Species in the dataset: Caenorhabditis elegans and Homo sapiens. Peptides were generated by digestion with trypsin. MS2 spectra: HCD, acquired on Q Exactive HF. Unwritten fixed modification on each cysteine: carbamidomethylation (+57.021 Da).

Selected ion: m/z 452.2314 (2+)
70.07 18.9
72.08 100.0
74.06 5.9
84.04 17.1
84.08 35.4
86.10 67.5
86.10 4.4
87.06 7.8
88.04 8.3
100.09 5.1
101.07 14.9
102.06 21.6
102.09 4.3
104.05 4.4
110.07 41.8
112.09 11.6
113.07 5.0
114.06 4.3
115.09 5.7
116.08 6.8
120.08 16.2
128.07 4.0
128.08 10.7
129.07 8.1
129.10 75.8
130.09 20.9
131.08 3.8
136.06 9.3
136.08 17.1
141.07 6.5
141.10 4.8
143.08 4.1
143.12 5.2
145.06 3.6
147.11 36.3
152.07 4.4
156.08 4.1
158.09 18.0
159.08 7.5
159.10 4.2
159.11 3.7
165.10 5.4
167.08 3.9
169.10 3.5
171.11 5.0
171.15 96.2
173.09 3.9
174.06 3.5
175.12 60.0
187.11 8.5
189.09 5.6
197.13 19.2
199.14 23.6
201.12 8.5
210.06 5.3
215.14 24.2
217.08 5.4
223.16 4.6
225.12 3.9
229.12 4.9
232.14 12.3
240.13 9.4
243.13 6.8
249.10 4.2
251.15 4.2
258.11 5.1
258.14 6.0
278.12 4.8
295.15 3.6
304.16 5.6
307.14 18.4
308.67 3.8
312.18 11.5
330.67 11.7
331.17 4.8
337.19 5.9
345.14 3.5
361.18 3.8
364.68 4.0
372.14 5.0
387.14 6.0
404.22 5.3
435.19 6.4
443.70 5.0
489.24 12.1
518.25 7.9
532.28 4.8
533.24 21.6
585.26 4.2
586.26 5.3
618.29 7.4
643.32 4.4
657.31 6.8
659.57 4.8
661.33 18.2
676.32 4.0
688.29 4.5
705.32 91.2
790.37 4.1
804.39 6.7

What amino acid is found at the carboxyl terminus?
R (arginine).

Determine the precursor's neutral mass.
902.448 Da. Working: subtract the proton mass 1.00728 from the m/z, then multiply by 2.

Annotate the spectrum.
175.12	y1
232.14	y2
361.18	y3
489.24	y4
618.29	y5
705.32	y6
804.39	y7
199.14	b2
158.09	y1-NH3
688.29	y6-NH3
171.15	a2
345.14	int(SEQ)
72.08	immonium V
84.04	immonium E-H2O
101.07	immonium Q
102.06	immonium E
112.09	immonium R-NH3

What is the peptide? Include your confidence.
VVSEQEGR [secure, 99%]

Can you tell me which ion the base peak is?
m/z 72.08 = immonium V; the immonium ion of valine.

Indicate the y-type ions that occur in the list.
y1, y2, y3, y4, y5, y6 and y7.

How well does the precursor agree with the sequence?
That is an error of +2.8 ppm, since the calculated m/z is 452.2302.

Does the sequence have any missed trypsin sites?
Count: 0.